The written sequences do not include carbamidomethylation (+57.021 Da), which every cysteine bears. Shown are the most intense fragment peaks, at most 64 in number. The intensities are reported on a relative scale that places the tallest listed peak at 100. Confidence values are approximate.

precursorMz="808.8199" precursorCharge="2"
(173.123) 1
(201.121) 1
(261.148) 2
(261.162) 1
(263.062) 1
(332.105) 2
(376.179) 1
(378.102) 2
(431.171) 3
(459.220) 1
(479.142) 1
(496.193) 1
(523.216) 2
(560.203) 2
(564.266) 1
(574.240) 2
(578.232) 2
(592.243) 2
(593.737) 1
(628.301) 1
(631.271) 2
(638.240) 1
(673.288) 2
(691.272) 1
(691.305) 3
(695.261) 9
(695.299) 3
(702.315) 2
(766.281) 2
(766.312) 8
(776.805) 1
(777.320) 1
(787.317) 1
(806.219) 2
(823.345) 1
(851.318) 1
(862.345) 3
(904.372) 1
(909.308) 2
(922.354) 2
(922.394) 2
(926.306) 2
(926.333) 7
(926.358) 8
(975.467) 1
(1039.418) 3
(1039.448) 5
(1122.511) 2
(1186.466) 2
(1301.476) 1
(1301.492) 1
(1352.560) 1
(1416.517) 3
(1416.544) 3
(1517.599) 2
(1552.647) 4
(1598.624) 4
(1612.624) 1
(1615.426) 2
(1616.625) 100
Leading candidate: VTDDM[Oxidation]LCAGDM[Oxidation]DGGK (99%)
Molecular formula: C61H101N17O28S3
Mass error: +5.5 ppm
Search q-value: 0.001
Observed mass: 1615.625 Da
Residues the ladder does not order: V1-T2, D12-K15
Peak labels:
201.121  b2
332.105  TDD internal
376.179  y4
431.171  b4
459.220  y5-CH4SO
479.142  TDDM[Oxidation] internal
523.216  y5
560.203  b5-H2O
593.737  y11++
638.240  y6
673.288  b6-H2O
691.305  b6
695.261  y7
766.312  y8
851.318  b7
904.372  b8-H2O
909.308  y9-NH3
922.354  b8
926.333  y9
1039.418  y10
1186.466  y11
1301.476  y12
1416.517  y13
1616.625  p

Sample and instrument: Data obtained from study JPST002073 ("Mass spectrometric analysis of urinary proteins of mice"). Species of origin: Mus musculus. Recorded for this sample: material: urine. Proteins were subjected to digestion with trypsin. For these measurements the instrument was TripleTOF 5600.